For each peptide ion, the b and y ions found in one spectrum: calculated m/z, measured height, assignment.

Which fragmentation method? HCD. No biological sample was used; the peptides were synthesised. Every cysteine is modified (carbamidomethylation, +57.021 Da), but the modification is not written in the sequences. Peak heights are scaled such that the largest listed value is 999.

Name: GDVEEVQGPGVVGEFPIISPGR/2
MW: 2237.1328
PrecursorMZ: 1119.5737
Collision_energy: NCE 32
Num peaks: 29
175.119 90 y1+
232.140 20 y2+
272.124 170 b3+
329.193 529 y3+
401.167 190 b4+
416.225 839 y4+
529.309 240 y5+
530.209 350 b5+
629.278 240 b6+
642.393 30 y6+
712.898 60 y14++
739.446 599 y7+
741.409 30 y15++
757.336 60 b7+
805.438 30 y16++
814.358 90 b8+
886.515 330 y8+
968.432 30 b10+
1015.557 90 y9+
1067.500 70 b11+
1072.579 789 y10+
1166.569 30 b12+
1171.647 649 y11+
1270.715 80 y12+
1327.737 100 y13+
1424.790 739 y14+
1481.811 999 y15+
1609.870 300 y16+
1708.938 70 y17+

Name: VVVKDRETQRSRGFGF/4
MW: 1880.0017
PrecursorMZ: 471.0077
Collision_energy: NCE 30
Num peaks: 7
166.086 20 y1+
199.144 50 b2+
447.565 30 y11+++
528.273 20 y9++
528.606 90 y13+++
561.629 999 y14+++
594.652 599 y15+++

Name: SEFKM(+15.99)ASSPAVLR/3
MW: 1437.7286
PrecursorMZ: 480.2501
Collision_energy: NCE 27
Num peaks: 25
175.119 50 y1+
217.082 300 b2+
278.184 899 y5++
288.203 60 y2+
320.144 30 b5++
321.700 90 y6++
355.663 40 b6++
364.150 20 b3+
387.271 200 y3+
399.179 60 b7++
442.695 10 b8++
458.309 370 y4+
492.245 30 b4+
538.300 40 y10++
555.361 999 y5+
611.834 220 y11++
639.281 40 b5+
642.393 270 y6+
676.356 10 y12++
710.318 120 b6+
729.425 60 y7+
797.350 50 b7+
800.462 40 y8+
884.382 80 b8+
947.498 60 y9+

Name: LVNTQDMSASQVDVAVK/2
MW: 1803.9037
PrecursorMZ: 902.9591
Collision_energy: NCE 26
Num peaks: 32
147.113 218 y1+
213.160 307 b2+
246.181 218 y2+
317.218 538 y3+
327.203 384 b3+
416.287 192 y4+
428.250 230 b4+
531.314 333 y5+
556.309 218 b5+
630.382 192 y6+
671.336 269 b6+
689.338 90 y13++
739.861 77 y14++
758.441 154 y7+
796.883 371 y15++
802.376 141 b7+
845.473 717 y8+
889.408 102 b8+
916.510 577 y9+
960.445 64 b9+
1003.542 999 y10+
1047.478 38 b10+
1134.582 487 y11+
1175.536 38 b11+
1249.609 973 y12+
1274.604 90 b12+
1377.668 320 y13+
1389.631 38 b13+
1478.716 243 y14+
1488.700 51 b14+
1559.737 13 b15+
1592.758 102 y15+

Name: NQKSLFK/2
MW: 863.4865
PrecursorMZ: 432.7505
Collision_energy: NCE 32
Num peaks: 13
147.113 629 y1+
243.109 330 b2+
294.181 450 y2+
311.700 70 y5++
371.204 30 b3+
375.729 100 y6++
407.265 120 y3+
458.236 60 b4+
494.297 579 y4+
571.320 90 b5+
622.392 999 y5+
718.388 70 b6+
750.451 200 y6+

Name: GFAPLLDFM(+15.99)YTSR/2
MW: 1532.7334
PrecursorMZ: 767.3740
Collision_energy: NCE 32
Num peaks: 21
175.119 50 y1+
205.097 719 b2+
262.151 80 y2+
276.134 170 b3+
363.199 90 y3+
373.187 90 b4+
410.687 10 y6++
486.271 50 b5+
524.742 40 y8++
526.262 130 y4+
581.284 20 y9++
599.355 20 b6+
629.810 819 y10++
665.329 70 y11++
673.297 140 y5+
820.366 420 y6+
935.393 869 y7+
1048.477 999 y8+
1161.561 310 y9+
1258.614 470 y10+
1329.651 50 y11+

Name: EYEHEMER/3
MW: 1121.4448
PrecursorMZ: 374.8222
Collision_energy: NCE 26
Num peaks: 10
175.119 303 y1+
293.113 18 b2+
304.162 410 y2+
351.155 999 y5++
415.677 428 y6++
435.202 482 y3+
497.208 161 y7++
564.245 874 y4+
701.304 107 y5+
830.346 18 y6+

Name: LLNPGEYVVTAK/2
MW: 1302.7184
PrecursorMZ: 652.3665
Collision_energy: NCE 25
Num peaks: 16
147.113 10 y1+
218.150 20 y2+
227.175 450 b2+
319.198 50 y3+
341.218 410 b3+
418.266 50 y4+
482.261 370 y9++
517.334 40 y5+
539.282 689 y10++
595.824 20 y11++
680.398 80 y6+
809.440 30 y7+
866.462 100 y8+
963.515 999 y9+
1077.557 360 y10+
1190.642 10 y11+

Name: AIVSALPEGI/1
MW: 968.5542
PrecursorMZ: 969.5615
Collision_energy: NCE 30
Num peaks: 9
132.102 10 y1+
185.128 80 b2+
284.197 110 b3+
318.166 40 y3+
371.229 100 b4+
415.219 999 y4+
442.266 400 b5+
528.303 140 y5+
555.350 100 b6+

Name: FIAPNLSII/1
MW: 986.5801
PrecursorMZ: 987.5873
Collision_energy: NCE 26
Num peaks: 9
261.160 20 b2+
332.197 20 b3+
429.250 20 b4+
445.302 10 y4+
543.293 70 b5+
656.398 999 y6+
727.435 270 y7+
743.409 180 b7+
856.493 180 b8+

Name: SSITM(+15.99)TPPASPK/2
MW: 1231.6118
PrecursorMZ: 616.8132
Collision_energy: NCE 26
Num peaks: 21
147.113 20 y1+
175.071 70 b2+
244.166 250 y2+
288.155 80 b3+
331.198 250 y3+
389.203 210 b4+
402.235 10 y4+
422.715 50 y8++
473.239 480 y9++
499.287 100 y5+
529.781 220 y10++
536.238 80 b5+
573.297 70 y11++
596.340 999 y6+
637.286 120 b6+
697.388 669 y7+
844.423 430 y8+
902.429 70 b9+
945.471 669 y9+
989.461 70 b10+
1058.555 50 y10+

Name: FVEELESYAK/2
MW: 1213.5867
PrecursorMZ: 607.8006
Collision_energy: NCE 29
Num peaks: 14
147.113 50 y1+
218.150 60 y2+
247.144 380 b2+
355.690 20 y6++
376.187 60 b3+
381.213 60 y3+
468.245 160 y4+
505.229 40 b4+
534.266 20 y9++
597.288 160 y5+
710.372 190 y6+
839.415 240 y7+
968.457 999 y8+
1067.526 100 y9+

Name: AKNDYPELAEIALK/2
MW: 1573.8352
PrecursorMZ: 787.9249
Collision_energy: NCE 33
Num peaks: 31
147.113 160 y1+
200.139 340 b2+
260.197 160 y2+
314.182 170 b3+
331.234 190 y3+
429.209 210 b4+
444.318 180 y4+
466.230 10 b8++
492.292 40 y9++
501.748 20 b9++
566.269 50 b10++
573.361 110 y5+
573.824 20 y10++
592.273 210 b5+
622.812 20 b11++
644.398 140 y6+
689.325 30 b6+
752.406 80 y13++
757.482 90 y7+
818.368 60 b7+
886.524 70 y8+
931.452 60 b8+
983.577 999 y9+
1002.489 60 b9+
1131.532 120 b10+
1146.641 210 y10+
1244.616 40 b11+
1261.667 140 y11+
1315.653 50 b12+
1375.710 260 y12+
1428.737 10 b13+